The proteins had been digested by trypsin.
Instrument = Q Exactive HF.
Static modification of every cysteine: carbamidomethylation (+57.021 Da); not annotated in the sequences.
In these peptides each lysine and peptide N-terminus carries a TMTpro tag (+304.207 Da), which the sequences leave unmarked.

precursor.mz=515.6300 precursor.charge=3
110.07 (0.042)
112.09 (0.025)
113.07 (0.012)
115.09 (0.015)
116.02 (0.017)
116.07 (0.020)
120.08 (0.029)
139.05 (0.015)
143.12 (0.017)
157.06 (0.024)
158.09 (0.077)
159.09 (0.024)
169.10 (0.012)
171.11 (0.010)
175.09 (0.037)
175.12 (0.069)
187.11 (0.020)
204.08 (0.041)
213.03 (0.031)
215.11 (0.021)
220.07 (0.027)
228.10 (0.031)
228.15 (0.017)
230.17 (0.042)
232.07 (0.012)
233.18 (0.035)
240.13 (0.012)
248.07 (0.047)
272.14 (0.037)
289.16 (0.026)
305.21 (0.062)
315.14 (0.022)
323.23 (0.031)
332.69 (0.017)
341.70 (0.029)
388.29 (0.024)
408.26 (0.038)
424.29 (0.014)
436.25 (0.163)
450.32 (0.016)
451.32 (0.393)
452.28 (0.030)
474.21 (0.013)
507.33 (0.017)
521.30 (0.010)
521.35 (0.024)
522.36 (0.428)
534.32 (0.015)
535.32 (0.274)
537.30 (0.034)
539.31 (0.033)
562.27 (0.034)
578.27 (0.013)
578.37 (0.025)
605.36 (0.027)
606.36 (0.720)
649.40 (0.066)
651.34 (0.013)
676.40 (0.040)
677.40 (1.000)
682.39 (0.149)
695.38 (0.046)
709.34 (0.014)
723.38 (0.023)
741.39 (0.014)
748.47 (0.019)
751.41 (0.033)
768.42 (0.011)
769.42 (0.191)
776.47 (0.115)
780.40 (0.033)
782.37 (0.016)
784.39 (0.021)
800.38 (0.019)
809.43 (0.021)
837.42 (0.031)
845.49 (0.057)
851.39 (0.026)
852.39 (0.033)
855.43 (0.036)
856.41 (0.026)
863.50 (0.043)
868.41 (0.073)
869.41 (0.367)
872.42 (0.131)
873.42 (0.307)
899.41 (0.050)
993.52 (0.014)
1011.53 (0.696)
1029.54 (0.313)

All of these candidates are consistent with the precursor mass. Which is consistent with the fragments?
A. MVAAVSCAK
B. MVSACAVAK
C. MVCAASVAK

A, i.e. MVAAVSCAK.

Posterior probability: 99%
Peak identities: 451.32 [y1], 522.36 [y2], 682.39 [y3], 341.70 [y3²⁺], 769.42 [y4], 436.25 [b1], 535.32 [b2], 606.36 [b3], 677.40 [b4], 776.47 [b5], 863.50 [b6], 751.41 [y4-H2O], 845.49 [b6-H2O], 408.26 [a1], 507.33 [a2], 578.37 [a3], 649.40 [a4], 748.47 [a5], 143.12 [VA-CO internal], 169.10 [VS-H2O internal], 171.11 [VA internal], 187.11 [VS internal], 204.08 [CA-CO internal], 220.07 [SC-CO internal], 232.07 [CA internal], 248.07 [SC internal], 305.21 [cleaved tag]